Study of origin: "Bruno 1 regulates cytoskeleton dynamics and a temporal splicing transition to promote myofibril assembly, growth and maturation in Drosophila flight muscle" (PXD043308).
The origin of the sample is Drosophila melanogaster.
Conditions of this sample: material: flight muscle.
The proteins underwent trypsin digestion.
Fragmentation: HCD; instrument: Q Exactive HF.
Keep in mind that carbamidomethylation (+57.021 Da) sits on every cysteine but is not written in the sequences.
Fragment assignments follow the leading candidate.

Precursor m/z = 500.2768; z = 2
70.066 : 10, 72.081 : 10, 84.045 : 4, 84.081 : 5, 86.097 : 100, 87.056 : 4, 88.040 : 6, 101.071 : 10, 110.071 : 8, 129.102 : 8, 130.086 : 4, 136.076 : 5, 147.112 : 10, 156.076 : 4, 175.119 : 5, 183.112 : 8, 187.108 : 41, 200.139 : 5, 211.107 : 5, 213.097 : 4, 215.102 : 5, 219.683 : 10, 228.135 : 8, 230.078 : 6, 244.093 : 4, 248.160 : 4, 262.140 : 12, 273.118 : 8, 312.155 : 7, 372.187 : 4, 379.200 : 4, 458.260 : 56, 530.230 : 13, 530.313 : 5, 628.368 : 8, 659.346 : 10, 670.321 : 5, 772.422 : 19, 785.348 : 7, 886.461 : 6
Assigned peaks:
| m/z | ion |
|---|---|
| 147.112 | y1 +K |
| 262.140 | y2 +D |
| 458.260 | y4 +PV |
| 628.368 | y6 +GI |
| 772.422 | y8 +GS |
| 886.461 | y9 +N |
| 228.135 | b2 +IN |
| 372.187 | b4 +GS |
| 129.102 | y1-H2O |
| 130.086 | y1-NH3 |
| 211.107 | b2-NH3 |
| 200.139 | a2 |
| 187.108 | internal VD-CO |
| 215.102 | internal VD |
| 312.155 | internal PVD |
| 70.066 | P immonium |
| 72.081 | V immonium |
| 84.081 | K-NH3 immonium |
| 86.097 | L/I immonium |
| 87.056 | N immonium |
| 88.040 | D immonium |
Call: INGSGIPVDK
Assignment confidence: high, 99%
Theoretical neutral mass: 998.5397 Da | Share of listed intensity explained: 73% | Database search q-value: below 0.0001 | Protein match: GH09241p (CT19169, Q961R9) | Protein positions: 293-302 | Species: Drosophila melanogaster